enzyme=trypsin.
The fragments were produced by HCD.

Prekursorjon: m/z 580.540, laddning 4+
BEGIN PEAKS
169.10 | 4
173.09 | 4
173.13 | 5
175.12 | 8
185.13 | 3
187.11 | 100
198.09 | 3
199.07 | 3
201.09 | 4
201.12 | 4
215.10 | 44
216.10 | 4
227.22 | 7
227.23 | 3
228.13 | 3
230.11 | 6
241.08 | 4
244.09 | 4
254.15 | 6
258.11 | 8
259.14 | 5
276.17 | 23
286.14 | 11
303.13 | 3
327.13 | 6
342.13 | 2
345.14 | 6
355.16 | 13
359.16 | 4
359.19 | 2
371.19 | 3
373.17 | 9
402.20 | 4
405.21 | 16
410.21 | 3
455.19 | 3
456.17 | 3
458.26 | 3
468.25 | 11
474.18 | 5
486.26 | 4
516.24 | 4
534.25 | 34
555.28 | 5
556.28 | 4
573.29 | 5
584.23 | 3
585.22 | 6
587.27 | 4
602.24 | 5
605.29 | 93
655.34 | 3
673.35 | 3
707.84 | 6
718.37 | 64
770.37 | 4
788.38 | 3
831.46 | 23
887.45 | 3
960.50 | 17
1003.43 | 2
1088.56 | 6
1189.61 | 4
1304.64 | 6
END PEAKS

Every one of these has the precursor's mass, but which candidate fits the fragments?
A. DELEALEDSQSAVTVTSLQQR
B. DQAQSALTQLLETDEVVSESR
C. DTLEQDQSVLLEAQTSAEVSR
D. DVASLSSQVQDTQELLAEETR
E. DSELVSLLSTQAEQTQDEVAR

Option: D; peptide: DVASLSSQVQDTQELLAEETR. The number of matched b and y ions is 2 for A, 2 for B, 2 for C, 18 for D and 2 for E.

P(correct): 99%
Labelled peaks:
internal AE-CO	173.09
internal SL-CO	173.13
y1	175.12
internal LA	185.13
a2	187.11
internal SQ-H2O	198.09
internal AE	201.09
internal SL	201.12
b2	215.10
internal SQ	216.10
internal QV	228.13
internal TQ	230.11
internal QD	244.09
internal QE	258.11
y2-NH3	259.14
y2	276.17
b3	286.14
internal SSQ	303.13
internal QDT-H2O	327.13
internal QDT	345.14
b4-H2O	355.16
internal TQE	359.16
internal ASLS	359.19
internal QEL	371.19
b4	373.17
internal SSQV	402.20
y3	405.21
a5	458.26
b5-H2O	468.25
internal DTQE	474.18
b5	486.26
y4-H2O	516.24
y4	534.25
b6-H2O	555.28
b6	573.29
y5-H2O	587.27
y5	605.29
y12-H2O++	707.84
y6	718.37
b8-H2O	770.37
b8	788.38
y7	831.46
b9	887.45
y8	960.50
y9	1088.56
y10	1189.61
y11	1304.64